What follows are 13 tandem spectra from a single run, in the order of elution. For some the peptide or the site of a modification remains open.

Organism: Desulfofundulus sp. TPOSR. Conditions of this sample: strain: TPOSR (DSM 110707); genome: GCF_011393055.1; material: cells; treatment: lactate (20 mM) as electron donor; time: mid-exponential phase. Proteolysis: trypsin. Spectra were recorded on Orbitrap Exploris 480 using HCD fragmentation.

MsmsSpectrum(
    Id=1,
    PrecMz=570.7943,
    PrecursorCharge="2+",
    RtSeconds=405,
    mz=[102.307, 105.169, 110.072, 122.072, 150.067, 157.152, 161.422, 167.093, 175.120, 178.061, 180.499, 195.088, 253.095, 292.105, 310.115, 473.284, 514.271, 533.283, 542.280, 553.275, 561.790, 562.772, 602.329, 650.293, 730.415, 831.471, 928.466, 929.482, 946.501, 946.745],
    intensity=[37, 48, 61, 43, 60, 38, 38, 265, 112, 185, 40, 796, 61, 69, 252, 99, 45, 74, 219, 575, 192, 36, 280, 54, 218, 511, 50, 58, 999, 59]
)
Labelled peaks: 175.120: y1 +R, 473.284: y4 +NLA, 602.329: y5 +E, 730.415: y6 +K, 831.471: y7 +T, 946.501: y8 +D, 542.280: y9²⁺ +H, 195.088: b2 +GH, 310.115: b3 +D, 929.482: y8-NH3, 533.283: y9-H2O²⁺, 292.105: b3-H2O, 650.293: b6-H2O, 167.093: a2, 561.790: p-H2O²⁺, 253.095: int. HD, 110.072: immonium H
Best hit: GHDTKENLAR (prob. 99%)

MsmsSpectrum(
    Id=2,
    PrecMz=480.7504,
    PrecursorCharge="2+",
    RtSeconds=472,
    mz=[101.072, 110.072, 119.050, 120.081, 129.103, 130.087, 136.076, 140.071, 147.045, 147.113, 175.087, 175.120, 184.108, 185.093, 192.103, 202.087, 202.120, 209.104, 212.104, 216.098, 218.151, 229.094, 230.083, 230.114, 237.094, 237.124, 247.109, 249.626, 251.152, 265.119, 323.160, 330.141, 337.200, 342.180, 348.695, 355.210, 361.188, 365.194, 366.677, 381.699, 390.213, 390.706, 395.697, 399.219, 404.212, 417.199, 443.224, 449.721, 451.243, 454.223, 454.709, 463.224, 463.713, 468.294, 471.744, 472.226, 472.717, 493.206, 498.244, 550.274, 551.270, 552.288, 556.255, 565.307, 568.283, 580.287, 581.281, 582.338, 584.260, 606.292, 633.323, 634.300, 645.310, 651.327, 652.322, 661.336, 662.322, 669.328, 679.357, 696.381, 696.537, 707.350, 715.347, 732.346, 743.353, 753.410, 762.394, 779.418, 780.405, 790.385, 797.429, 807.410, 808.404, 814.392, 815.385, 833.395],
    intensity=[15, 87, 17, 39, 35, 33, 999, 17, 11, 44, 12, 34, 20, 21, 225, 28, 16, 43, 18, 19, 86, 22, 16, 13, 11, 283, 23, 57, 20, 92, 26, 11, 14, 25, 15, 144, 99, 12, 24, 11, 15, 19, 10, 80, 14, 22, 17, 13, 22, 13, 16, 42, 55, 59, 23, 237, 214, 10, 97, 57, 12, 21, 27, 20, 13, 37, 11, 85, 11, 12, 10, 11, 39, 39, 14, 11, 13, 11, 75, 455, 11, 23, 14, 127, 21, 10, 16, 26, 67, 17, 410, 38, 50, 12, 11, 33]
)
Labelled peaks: 147.113: y1 +K, 218.151: y2 +A, 355.210: y3 +H, 468.294: y4 +L, 582.338: y5 +N, 696.381: y6 +N, 348.695: y6²⁺, 797.429: y7 +T, 399.219: y7²⁺, 265.119: b2 +YT, 493.206: b4 +NN, 606.292: b5 +L, 743.353: b6 +H, 814.392: b7 +A, 129.103: y1-H2O, 130.087: y1-NH3, 337.200: y3-H2O, 565.307: y5-NH3, 679.357: y6-NH3, 779.418: y7-H2O, 780.405: y7-NH3, 390.213: y7-H2O²⁺, 390.706: y7-NH3²⁺, 247.109: b2-H2O, 237.124: a2, 471.744: p-H2O²⁺, 209.104: int. HA, 216.098: int. TN, 229.094: int. NN, 251.152: int. LH, 330.141: int. TNN, 342.180: int. NNL, 365.194: int. NLH, 443.224: int. TNNL, 110.072: immonium H, 136.076: immonium Y
Best hit: YTNNLHAK (prob. 99%)
Likely interfering peptide: QTSFHGER/2 at m/z 481.23, with 175.120: y1, 230.114: b2, 498.244: y4, 645.310: y5, 732.346: y6, 833.395: y7

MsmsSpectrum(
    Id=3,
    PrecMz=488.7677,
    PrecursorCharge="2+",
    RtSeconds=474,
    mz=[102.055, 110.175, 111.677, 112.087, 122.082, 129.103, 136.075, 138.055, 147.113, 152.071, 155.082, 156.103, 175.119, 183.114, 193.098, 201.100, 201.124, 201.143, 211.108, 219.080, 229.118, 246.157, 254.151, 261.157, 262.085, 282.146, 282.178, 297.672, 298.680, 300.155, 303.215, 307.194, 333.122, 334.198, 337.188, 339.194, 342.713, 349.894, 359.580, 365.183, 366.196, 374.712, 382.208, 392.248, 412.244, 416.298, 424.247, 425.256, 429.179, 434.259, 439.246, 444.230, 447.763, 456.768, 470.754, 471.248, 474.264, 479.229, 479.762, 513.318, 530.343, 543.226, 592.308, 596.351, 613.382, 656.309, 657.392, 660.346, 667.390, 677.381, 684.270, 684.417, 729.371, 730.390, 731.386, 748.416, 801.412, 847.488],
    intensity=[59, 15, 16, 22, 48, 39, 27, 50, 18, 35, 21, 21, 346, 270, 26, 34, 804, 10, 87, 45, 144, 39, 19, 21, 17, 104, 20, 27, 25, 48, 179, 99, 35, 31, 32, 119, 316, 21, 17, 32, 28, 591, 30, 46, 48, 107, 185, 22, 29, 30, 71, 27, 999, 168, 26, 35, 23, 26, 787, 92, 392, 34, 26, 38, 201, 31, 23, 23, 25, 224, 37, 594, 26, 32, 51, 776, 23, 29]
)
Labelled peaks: 175.119: y1 +R, 303.215: y2 +K, 416.298: y3 +I, 530.343: y4 +N, 677.381: y5 +M(ox), 339.194: y5²⁺, 748.416: y6 +A, 374.712: y6²⁺, 847.488: y7 +V, 424.247: y7²⁺, 229.118: b2 +EV, 300.155: b3 +A, 513.318: y4-NH3, 613.382: y5-CH4SO, 660.346: y5-NH3, 307.194: y5-CH4SO²⁺, 684.417: y6-CH4SO, 731.386: y6-NH3, 342.713: y6-CH4SO²⁺, 366.196: y6-NH3²⁺, 392.248: y7-CH4SO²⁺, 211.108: b2-H2O, 282.146: b3-H2O, 429.179: b4-H2O, 543.226: b5-H2O, 656.309: b6-H2O, 102.055: a1, 201.124: a2, 456.768: p-CH4SO²⁺, 479.762: p-H2O²⁺, 219.080: int. AM(ox), 262.085: int. M(ox)N, 333.122: int. AM(ox)N, 112.087: immonium R-NH3
Best hit: EVAM(ox)NIKR (prob. 99%)

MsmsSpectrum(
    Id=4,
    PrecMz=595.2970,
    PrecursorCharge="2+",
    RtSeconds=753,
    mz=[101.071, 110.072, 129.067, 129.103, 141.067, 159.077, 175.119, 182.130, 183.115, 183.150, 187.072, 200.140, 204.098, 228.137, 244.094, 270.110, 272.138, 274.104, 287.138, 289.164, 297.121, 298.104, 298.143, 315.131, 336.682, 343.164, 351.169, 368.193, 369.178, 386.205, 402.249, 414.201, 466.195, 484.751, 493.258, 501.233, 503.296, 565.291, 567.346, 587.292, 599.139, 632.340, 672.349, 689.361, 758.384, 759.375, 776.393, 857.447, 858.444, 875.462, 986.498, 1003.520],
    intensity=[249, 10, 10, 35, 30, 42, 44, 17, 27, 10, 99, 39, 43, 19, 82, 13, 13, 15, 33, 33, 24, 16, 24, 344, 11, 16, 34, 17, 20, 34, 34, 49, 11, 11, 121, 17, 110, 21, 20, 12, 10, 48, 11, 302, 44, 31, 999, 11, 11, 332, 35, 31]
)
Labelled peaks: 175.119: y1 +R, 776.393: y6, 875.462: y7 +V, 315.131: b3 +QEG, 414.201: b4 +V, 758.384: y6-H2O, 759.375: y6-NH3, 857.447: y7-H2O, 858.444: y7-NH3, 297.121: b3-H2O, 298.104: b3-NH3, 101.071: a1, 287.138: a3, 386.205: a4, 159.077: int. EG-CO, 187.072: int. EG, 369.178: int. GVDP
Best hit: QEGVDPEFIR (prob. 70%)

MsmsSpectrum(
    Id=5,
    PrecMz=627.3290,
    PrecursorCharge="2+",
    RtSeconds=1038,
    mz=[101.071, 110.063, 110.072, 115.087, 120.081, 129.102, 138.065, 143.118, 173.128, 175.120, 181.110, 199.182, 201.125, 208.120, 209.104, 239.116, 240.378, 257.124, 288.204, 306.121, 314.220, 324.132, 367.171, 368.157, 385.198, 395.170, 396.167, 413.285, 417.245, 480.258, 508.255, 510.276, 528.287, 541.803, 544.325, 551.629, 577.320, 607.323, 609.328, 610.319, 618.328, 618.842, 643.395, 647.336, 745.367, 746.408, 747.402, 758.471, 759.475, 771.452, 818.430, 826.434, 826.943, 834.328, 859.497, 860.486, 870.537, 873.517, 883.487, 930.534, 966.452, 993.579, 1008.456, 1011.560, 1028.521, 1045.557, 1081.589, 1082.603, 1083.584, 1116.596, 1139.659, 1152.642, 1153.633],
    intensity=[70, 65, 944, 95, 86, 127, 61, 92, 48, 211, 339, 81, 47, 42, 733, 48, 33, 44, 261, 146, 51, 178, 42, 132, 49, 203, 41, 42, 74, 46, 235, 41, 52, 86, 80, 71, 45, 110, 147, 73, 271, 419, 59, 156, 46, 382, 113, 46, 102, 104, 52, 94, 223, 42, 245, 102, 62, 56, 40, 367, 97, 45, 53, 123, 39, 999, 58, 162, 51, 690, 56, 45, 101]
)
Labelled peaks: 175.120: y1 +R, 288.204: y2 +I, 417.245: y3 +E, 647.336: y5 +TE, 746.408: y6 +V, 859.497: y7 +I, 930.534: y8 +A, 1045.557: y9 +D, 1116.596: y10 +A, 209.104: b2 +HA, 324.132: b3 +D, 395.170: b4 +A, 508.255: b5 +I, 607.323: b6 +V, 966.452: b9 +TEE, 306.121: b3-H2O, 181.110: a2, 480.258: a5, 618.328: p-H2O²⁺, 173.128: int. VT-CO, 201.125: int. VT, 110.072: immonium H
Best hit: HADAIVTEEIR (prob. 99%)

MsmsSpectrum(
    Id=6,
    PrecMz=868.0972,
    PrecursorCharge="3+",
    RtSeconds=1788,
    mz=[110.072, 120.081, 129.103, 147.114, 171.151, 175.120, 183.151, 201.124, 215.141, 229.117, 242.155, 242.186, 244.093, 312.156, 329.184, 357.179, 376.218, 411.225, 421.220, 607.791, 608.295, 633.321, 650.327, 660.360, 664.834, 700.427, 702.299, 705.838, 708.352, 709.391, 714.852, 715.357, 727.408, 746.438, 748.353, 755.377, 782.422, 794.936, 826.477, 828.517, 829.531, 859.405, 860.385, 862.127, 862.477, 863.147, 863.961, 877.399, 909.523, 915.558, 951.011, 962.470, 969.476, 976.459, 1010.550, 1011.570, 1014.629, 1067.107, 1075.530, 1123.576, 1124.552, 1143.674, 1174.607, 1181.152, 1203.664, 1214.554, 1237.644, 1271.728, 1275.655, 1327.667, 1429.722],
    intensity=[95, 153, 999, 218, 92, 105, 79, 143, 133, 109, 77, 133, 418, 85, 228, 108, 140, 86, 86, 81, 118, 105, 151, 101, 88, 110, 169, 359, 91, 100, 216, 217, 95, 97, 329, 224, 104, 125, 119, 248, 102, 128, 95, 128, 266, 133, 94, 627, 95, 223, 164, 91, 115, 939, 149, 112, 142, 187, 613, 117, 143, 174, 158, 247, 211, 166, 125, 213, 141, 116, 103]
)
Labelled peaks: 147.114: y1 +K, 376.218: y3 +TQ, 633.321: y5 +QE, 748.353: y6 +D, 877.399: y7 +E, 976.459: y8 +V, 1075.530: y9 +V, 1174.607: y10 +V, 1275.655: y11 +T, 951.011: y17²⁺, 1123.576: y20²⁺ +TED, 1237.644: y22²⁺ +DI, 244.093: b3 +AGD, 357.179: b4 +I, 702.299: b7 +TED, 1214.554: b12, 607.791: b12²⁺, 1327.667: b13 +L, 714.852: b14²⁺ +T, 129.103: y1-H2O, 860.385: y7-NH3, 705.838: b14-H2O²⁺, 755.377: b15-H2O²⁺, 329.184: a4, 201.124: int. TV, 215.141: int. IT, 608.295: b12²⁺ M+1, 715.357: b14²⁺ M+1
Best hit: AGDITEDPATKDLTVVVEDQETQK (prob. 99%)
Likely interfering peptide: KIEVIYSGELAKQEVSPITTAVVK/3 at m/z 868.17, with 242.186: b2, 915.558: y9, 1014.629: y10, 1143.674: y11, 1203.664: b11, 1271.728: y12

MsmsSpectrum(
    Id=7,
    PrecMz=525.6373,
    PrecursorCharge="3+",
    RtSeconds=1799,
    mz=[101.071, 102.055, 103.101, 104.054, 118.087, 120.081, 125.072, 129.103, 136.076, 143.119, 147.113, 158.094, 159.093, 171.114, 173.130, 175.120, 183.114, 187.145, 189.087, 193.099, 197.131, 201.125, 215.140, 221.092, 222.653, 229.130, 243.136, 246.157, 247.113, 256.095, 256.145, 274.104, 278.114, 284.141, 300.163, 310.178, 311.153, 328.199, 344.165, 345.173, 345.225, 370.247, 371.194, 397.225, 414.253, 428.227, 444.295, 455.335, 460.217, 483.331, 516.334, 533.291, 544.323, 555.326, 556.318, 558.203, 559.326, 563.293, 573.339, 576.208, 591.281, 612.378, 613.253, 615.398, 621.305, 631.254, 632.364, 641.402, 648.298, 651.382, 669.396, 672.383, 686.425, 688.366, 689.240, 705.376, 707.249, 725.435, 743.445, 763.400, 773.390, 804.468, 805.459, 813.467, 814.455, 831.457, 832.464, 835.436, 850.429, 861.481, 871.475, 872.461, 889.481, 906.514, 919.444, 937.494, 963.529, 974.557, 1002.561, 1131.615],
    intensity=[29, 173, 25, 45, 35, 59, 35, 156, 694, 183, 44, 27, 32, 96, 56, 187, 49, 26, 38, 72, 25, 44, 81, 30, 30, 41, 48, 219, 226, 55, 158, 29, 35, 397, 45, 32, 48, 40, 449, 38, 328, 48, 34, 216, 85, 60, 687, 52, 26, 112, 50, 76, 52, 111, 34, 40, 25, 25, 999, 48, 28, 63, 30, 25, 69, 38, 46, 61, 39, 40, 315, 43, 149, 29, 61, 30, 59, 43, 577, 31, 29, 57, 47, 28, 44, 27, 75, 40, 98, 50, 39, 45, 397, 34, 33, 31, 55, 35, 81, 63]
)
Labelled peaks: 175.120: y1 +R, 246.157: y2 +A, 345.225: y3 +V, 444.295: y4 +V, 222.653: y4²⁺, 573.339: y5 +E, 686.425: y6 +L, 743.445: y7 +G, 906.514: y8 +Y, 963.529: y9 +G, 370.247: b4, 483.331: b5 +L, 612.378: b6 +E, 669.396: b7 +G, 832.464: b8 +Y, 889.481: b9 +G, 1002.561: b10 +L, 1131.615: b11 +E, 158.094: y1-NH3, 229.130: y2-NH3, 328.199: y3-NH3, 555.326: y5-H2O, 556.318: y5-NH3, 725.435: y7-H2O, 651.382: b7-H2O, 814.455: b8-H2O, 871.475: b9-H2O, 872.461: b9-NH3, 455.335: a5, 641.402: a7, 804.468: a8, 143.119: int. GL-CO, 171.114: int. GL, 193.099: int. GY-CO, 215.140: int. LE-CO, 221.092: int. GY, 243.136: int. LE, 278.114: int. GYG, 371.194: int. AGLE, 102.055: immonium E, 136.076: immonium Y
Best hit: KIAGLEGYGLEVVAR (prob. 99%)

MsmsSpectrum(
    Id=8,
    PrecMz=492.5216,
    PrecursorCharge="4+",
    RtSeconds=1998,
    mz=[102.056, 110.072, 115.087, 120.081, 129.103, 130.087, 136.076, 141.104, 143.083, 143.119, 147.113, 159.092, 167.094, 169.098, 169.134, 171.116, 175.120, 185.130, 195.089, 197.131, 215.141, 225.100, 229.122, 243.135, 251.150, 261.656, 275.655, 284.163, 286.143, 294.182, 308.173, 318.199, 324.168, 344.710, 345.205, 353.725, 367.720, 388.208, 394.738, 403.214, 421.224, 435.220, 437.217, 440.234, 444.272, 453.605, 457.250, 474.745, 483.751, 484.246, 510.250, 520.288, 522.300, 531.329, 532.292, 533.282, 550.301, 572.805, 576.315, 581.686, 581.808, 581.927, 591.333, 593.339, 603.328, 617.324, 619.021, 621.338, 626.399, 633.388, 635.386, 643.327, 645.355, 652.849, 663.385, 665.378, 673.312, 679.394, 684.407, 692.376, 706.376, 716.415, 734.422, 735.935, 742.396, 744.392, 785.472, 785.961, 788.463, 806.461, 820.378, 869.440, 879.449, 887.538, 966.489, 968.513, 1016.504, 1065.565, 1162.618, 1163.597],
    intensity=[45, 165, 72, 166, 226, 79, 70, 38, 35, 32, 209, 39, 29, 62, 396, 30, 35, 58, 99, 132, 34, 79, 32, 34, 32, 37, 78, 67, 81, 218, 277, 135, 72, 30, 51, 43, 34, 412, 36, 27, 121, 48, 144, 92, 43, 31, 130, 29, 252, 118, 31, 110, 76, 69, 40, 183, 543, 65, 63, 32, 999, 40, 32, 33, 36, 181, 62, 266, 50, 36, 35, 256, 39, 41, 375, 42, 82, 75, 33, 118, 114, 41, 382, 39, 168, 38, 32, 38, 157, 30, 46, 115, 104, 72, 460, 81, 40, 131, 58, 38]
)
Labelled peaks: 147.113: y1 +K, 294.182: y2 +F, 457.250: y3 +Y, 643.327: y4 +W, 742.396: y5 +V, 879.449: y6 +H, 440.234: y6²⁺, 966.489: y7 +S, 483.751: y7²⁺, 1065.565: y8 +V, 533.282: y8²⁺, 1162.618: y9 +P, 581.808: y9²⁺, 388.208: y9³⁺, 617.324: y10²⁺ +A, 652.849: y11²⁺ +A, 171.116: b2 +LG, 308.173: b3 +H, 550.301: b5 +IE, 275.655: b5²⁺, 663.385: b6 +L, 734.422: b7 +A, 367.720: b7²⁺, 129.103: y1-H2O, 130.087: y1-NH3, 474.745: y7-H2O²⁺, 572.805: y9-H2O²⁺, 532.292: b5-H2O, 716.415: b7-H2O, 143.119: a2, 635.386: a6, 115.087: int. AA-CO, 141.104: int. AP-CO, 143.083: int. AA, 167.094: int. GH-CO, 169.098: int. AP, 169.134: int. PV-CO, 185.130: int. LA, 195.089: int. GH, 197.131: int. PV, 215.141: int. IE-CO, 225.100: int. SH, 243.135: int. IE, 251.150: int. HI, 284.163: int. PVS, 324.168: int. VSH, 421.224: int. PVSH, 437.217: int. GHIE, 510.250: int. SHVW, 520.288: int. PVSHV, 102.056: immonium E, 110.072: immonium H, 120.081: immonium F, 136.076: immonium Y, 159.092: immonium W
Best hit: LGHIELAAPVSHVWYFK (prob. 99%)

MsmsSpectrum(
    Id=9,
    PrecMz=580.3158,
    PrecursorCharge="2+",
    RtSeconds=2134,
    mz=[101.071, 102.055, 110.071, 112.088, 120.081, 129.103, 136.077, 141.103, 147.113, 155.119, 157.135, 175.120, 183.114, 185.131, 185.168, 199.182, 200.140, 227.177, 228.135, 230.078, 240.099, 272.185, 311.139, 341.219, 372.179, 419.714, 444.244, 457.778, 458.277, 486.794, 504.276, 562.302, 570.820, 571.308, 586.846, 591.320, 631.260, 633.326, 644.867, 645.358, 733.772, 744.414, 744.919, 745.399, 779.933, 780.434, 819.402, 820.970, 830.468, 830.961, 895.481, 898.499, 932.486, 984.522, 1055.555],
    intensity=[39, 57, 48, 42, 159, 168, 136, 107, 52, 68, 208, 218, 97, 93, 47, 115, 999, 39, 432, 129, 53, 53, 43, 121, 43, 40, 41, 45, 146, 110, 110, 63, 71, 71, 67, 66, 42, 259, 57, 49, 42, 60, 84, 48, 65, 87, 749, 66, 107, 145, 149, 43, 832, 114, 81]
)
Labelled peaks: 175.120: y1 +R, 504.276: y4 +ELS, 633.326: y5 +E, 819.402: y6 +W, 932.486: y7 +I, 228.135: b2 +NI, 341.219: b3 +I, 200.140: a2, 571.308: p-H2O²⁺, 199.182: int. II-CO, 227.177: int. II, 372.179: int. EEL, 102.055: immonium E, 112.088: immonium R-NH3
Best hit: NIIWEELSR (prob. 90%)

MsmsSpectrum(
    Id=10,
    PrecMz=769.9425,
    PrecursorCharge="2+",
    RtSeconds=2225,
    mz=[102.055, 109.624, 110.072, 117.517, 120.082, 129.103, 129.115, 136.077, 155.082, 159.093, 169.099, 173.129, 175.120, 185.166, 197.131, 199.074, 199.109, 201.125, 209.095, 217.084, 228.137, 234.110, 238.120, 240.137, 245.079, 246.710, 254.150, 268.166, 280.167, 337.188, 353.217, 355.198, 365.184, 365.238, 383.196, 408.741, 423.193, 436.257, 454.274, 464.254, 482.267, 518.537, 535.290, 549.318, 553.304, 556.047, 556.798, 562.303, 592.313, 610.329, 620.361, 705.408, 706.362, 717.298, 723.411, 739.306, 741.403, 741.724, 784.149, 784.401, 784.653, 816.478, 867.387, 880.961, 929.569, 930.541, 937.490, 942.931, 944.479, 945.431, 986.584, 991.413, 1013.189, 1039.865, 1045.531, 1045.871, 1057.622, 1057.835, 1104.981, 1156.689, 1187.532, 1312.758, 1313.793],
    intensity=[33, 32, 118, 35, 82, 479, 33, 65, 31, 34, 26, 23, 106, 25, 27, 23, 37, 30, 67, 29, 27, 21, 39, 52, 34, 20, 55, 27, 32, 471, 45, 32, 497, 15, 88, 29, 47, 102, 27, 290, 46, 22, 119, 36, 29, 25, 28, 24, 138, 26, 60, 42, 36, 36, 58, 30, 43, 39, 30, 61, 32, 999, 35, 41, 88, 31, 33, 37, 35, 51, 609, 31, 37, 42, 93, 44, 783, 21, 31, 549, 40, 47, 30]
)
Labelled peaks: 175.120: y1 +R, 549.318: y5, 620.361: y6 +A, 816.478: y8 +PV, 408.741: y8²⁺, 929.569: y9 +L, 986.584: y10 +G, 1057.622: y11 +A, 1156.689: y12 +V, 1312.758: y14 +GV, 705.408: y15²⁺ +P, 383.196: b4, 482.267: b5 +V, 553.304: b6 +A, 610.329: b7 +G, 723.411: b8 +L, 209.095: b2-H2O, 365.184: b4-H2O, 464.254: b5-H2O, 535.290: b6-H2O, 592.313: b7-H2O, 102.055: a1, 199.109: a2, 355.198: a4, 155.082: int. PG, 197.131: int. PV, 228.137: int. VAG, 254.150: int. PGV, 268.166: int. GLP, 120.082: immonium F, 129.115: immonium R
Best hit: EPGVVAGLPVAGAVFR (prob. 99%)

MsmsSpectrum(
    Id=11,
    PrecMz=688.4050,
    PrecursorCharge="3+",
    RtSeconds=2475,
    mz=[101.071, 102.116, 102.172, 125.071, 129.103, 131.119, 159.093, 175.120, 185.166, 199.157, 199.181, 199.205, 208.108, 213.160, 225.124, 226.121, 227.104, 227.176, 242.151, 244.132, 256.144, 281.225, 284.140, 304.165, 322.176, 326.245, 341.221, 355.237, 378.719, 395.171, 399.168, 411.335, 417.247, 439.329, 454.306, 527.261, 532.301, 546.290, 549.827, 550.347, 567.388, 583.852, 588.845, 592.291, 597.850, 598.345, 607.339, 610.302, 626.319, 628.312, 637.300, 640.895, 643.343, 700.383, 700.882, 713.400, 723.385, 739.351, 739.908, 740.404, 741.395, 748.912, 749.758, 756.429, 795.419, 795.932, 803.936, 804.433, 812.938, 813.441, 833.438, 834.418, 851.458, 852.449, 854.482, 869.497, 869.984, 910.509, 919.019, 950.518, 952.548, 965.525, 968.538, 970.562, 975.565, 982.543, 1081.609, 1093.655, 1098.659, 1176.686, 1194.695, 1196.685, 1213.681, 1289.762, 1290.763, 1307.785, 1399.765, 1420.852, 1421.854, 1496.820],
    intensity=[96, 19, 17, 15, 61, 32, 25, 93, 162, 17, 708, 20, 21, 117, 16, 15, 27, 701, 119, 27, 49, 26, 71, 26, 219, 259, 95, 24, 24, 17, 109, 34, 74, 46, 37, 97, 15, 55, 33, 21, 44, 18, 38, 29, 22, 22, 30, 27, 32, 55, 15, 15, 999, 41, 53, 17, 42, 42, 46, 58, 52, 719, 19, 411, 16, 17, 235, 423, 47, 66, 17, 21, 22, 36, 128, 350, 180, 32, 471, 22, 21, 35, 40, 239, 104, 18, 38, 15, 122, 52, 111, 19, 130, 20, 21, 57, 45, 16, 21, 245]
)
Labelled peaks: 175.120: y1 +R, 304.165: y2 +E, 417.247: y3 +I, 546.290: y4 +E, 643.343: y5 +P, 322.176: y5²⁺, 756.429: y6 +L, 378.719: y6²⁺, 970.562: y8 +TI, 1098.659: y9 +K, 549.827: y9²⁺, 1213.681: y10 +D, 607.339: y10²⁺, 1399.765: y11 +W, 700.383: y11²⁺, 1496.820: y12 +P, 748.912: y12²⁺, 812.938: y13²⁺ +Q, 919.019: y15²⁺ +VI, 975.565: y16²⁺ +L, 227.176: b2 +LL, 326.245: b3 +V, 439.329: b4 +I, 567.388: b5 +Q, 1093.655: b9, 1194.695: b10 +T, 597.850: b10²⁺, 1307.785: b11 +I, 1420.852: b12 +L, 626.319: y5-NH3, 952.548: y8-H2O, 598.345: y10-H2O²⁺, 739.908: y12-H2O²⁺, 740.404: y12-NH3²⁺, 803.936: y13-H2O²⁺, 804.433: y13-NH3²⁺, 910.509: y15-NH3²⁺, 1176.686: b10-H2O, 588.845: b10-H2O²⁺, 1289.762: b11-H2O, 1290.763: b11-NH3, 199.181: a2, 411.335: a4, 185.166: int. LV-CO, 213.160: int. LV, 226.121: int. QP, 227.104: int. PE, 242.151: int. IQ, 244.132: int. DK, 256.144: int. PW-CO, 284.140: int. PW, 341.221: int. VIQ, 399.168: int. PWD, 454.306: int. LVIQ, 527.261: int. PWDK, 628.312: int. PWDKT, 741.395: int. PWDKTI, 101.071: immonium Q, 159.093: immonium W, 700.882: y11²⁺ M+1, 813.441: y13²⁺ M+1, 1421.854: b12 M+1
Best hit: LLVIQPWDKTILPEIER (prob. 99%)

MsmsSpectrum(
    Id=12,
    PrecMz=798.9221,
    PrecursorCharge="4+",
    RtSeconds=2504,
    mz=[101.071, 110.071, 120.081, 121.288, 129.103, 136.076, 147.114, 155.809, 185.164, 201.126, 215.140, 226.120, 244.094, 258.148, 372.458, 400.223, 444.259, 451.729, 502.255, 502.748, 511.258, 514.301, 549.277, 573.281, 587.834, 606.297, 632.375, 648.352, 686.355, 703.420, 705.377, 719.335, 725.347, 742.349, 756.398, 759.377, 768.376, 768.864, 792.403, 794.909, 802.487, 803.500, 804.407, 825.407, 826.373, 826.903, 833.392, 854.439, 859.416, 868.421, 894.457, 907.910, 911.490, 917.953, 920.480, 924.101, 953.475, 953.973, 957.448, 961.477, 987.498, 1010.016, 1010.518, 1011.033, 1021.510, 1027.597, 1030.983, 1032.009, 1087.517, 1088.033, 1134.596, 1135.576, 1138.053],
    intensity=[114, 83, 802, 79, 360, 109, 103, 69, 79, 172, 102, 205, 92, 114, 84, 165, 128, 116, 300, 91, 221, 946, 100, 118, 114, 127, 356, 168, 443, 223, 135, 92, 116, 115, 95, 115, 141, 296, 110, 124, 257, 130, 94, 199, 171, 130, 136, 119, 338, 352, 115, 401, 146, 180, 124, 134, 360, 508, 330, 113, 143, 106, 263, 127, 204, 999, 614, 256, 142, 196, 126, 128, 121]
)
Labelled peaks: 147.114: y1 +K, 632.375: y5, 703.420: y6 +A, 802.487: y7 +V, 1027.597: y9 +PQ, 514.301: y9²⁺, 587.834: y10²⁺ +F, 258.148: b2 +KE, 400.223: b4 +AA, 868.421: b15²⁺, 917.953: b16²⁺ +V, 953.475: b17²⁺ +A, 1010.016: b18²⁺ +L, 854.439: b23³⁺, 129.103: y1-H2O, 859.416: b15-H2O²⁺, 101.071: immonium Q, 120.081: immonium F, 136.076: immonium Y, 953.973: b17²⁺ M+1
Best hit: KEAAPYM(ox)QKEEDVISVALFPQVAPQFLK (prob. 45%); or KEAAPYM(ox)QKEEDVLSVALFPQVAPQFLK (prob. 45%)
The I/L forms fit the peaks equally well.

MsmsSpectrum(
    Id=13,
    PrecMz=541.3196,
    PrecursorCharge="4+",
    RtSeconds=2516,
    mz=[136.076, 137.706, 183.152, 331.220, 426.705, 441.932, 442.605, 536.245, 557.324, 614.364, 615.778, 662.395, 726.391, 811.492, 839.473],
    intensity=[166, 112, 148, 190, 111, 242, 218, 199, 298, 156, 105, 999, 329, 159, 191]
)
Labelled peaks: 331.220: y2 +RR, 557.324: y10²⁺, 662.395: y12²⁺ +PI, 441.932: y12³⁺, 726.391: b7, 839.473: b8 +I
Best hit: AIRDNVGIPIELALAAVDRR (prob. 60%)